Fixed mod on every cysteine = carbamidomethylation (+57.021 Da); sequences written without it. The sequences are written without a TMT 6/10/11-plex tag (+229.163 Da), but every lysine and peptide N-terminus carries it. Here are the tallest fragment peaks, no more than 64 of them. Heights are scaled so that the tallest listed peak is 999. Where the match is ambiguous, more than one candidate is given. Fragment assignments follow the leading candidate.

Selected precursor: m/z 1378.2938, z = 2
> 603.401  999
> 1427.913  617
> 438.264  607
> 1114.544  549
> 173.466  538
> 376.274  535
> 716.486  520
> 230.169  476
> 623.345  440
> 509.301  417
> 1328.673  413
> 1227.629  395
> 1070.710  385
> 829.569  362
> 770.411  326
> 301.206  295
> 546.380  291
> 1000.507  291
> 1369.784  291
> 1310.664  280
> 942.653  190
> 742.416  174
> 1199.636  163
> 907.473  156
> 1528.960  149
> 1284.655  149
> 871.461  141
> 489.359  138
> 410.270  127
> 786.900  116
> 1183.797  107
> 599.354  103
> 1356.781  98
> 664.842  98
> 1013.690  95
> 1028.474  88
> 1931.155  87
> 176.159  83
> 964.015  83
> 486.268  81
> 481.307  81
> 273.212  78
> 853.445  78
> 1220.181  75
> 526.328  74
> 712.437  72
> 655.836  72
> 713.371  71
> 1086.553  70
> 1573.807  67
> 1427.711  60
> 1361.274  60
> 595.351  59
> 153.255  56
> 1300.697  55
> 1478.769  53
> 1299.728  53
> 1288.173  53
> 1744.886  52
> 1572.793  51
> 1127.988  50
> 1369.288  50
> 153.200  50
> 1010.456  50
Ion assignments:
- 603.401: y4
- 1427.913: y12
- 438.264: b2
- 1114.544: b8
- 376.274: y1
- 716.486: y5
- 230.169: cleaved tag
- 623.345: b4
- 509.301: b3
- 1328.673: b10
- 1227.629: b9
- 1070.710: y9
- 829.569: y6
- 770.411: b5
- 301.206: b1
- 546.380: y3
- 1000.507: b7
- 1369.784: precursor-NH3 2+
- 1310.664: b10-H2O
- 942.653: y7
- 742.416: a5
- 1199.636: a9
- 907.473: b15 2+
- 1528.960: y13
- 871.461: b6
- 489.359: y2
- 410.270: a2
- 786.900: b12 2+
- 1183.797: y10
- 599.354: internal PFLGAL
- 1013.690: y8
- 964.015: b16 2+
- 486.268: internal PFLGA
- 481.307: a3
- 273.212: a1
- 853.445: b6-H2O
- 713.371: b11 2+
- 1086.553: a8
- 1573.807: b12 13C
- 595.351: a4
- 1572.793: b12
- 1369.288: precursor-H2O 2+
Suggested sequence: AHANFTENLTPFLGALLIGGLK, probability 99%
Modifications: only the fixed ones
Molecular formula: C123[13C]8H209N29[15N]2O33
Mass error: -3.9 ppm
Intensity explained: 84%
Bonds covered: 21 of 21
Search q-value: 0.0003
Protein: Glutathione S-transferase-like protein (CTHT_0066360, G0SGH6)
Protein positions: 68-89
Precursor neutral mass: 2754.573 Da
Order not fixed by the main ion series: none

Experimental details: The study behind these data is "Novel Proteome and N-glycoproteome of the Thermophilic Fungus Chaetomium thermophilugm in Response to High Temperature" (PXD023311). The specimen is from Thermochaetoides thermophila. Protease used: trypsin. MS instrument: Q Exactive Plus | fragmentation: HCD.